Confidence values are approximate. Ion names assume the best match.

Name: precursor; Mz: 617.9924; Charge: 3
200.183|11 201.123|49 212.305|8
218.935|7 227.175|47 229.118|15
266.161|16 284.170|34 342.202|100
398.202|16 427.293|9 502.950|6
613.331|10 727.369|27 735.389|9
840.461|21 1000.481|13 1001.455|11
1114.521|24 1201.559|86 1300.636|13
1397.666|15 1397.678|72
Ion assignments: internal ID-CO (201.123), b2 (227.175), internal ID (229.118), y2-H2O (266.161), y2 (284.170), b3 (342.202), internal PVSN (398.202), y5 (613.331), y6 (727.369), y7 (840.461), y8 (1000.481), y9 (1114.521), y10 (1201.559), y11 (1300.636), y12 (1397.678)
Proposed peptides:
1. LIDIPVSNC(cam)INSEIHK [99%]
PTMs: carbamidomethylation on C9 | Theoretical neutral mass: 1850.9560 Da | Share of listed intensity explained: 88% | Backbone bonds with an ion: 11 of 15 | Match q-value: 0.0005 | Protein: Glucose-1-phosphate adenylyltransferase (glgC, B1XLF1)

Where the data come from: Species in the dataset: Synechococcus sp. and Picosynechococcus sp. PCC 7002. The sample: strain: PCC 7002; material: cells; medium: A+ medium, 37 °C, continuous light; treatment: biotin-phenol 2.5 mM 30 min then H2O2 10 mM 1 min (APEX2 labelling); extract: streptavidin enrichment of biotinylated proteins, on-bead trypsin digest. Digest: trypsin. Instrument: Q Exactive HF-X. Processing: isotope clusters collapsed and converted to charge 1; other peaks left as measured.